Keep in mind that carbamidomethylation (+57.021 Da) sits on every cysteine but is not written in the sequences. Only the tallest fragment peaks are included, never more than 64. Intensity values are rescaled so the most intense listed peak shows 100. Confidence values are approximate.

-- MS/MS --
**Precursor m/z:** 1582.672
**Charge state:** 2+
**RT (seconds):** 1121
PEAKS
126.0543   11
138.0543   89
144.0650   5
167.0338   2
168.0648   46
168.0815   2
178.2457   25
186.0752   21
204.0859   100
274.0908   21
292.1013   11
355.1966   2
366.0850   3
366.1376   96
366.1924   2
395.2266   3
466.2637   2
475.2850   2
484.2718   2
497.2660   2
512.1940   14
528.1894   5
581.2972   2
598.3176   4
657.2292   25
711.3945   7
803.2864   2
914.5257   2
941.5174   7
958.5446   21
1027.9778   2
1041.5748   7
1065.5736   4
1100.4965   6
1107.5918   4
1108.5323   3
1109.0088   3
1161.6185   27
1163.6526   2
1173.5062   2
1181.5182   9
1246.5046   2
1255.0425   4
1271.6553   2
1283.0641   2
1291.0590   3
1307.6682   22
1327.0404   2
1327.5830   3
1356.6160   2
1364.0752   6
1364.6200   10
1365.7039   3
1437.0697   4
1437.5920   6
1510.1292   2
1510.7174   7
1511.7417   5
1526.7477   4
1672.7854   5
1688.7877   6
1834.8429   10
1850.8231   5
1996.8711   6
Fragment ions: y4 (475.2850), b5 (484.2718), b6 (598.3176), b7 (711.3945), b4-H2O (395.2266), b5-H2O (466.2637), b6-NH3 (581.2972), oxonium HexNAc fragment (138.0543), oxonium HexNAc fragment (144.0650), oxonium HexNAc-2H2O (168.0648), oxonium HexNAc-H2O (186.0752), oxonium HexNAc (204.0859), oxonium NeuAc-H2O (274.0908), oxonium NeuAc (292.1013), oxonium HexHexNAc (366.1376), oxonium HexHexNAcFuc (512.1940), oxonium Hex2HexNAc (528.1894), oxonium HexHexNAcNeuAc (657.2292), Y0 (958.5446), Y1 (1161.6185), Y1+Fuc (1307.6682), Y3 (1526.7477), Y4 (1688.7877)
Possible peptides:
1. TPLTANITK, glycosylated (about 2206 Da of glycan, composition uncertain) 0.90
Precursor neutral mass: 3163.329 Da

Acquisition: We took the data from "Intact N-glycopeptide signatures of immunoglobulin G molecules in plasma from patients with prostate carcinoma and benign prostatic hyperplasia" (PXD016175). Species of origin: Homo sapiens. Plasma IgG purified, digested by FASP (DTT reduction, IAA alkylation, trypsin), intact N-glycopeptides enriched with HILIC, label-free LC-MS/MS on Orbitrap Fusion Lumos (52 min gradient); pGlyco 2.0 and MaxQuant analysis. Sample conditions: material: blood plasma, purified IgG; clinical group: prostate carcinoma; extract: HILIC N-glycopeptide enrichment. Enzyme used for proteolysis: trypsin. Fragment spectra were generated by HCD and measured on Orbitrap Fusion Lumos.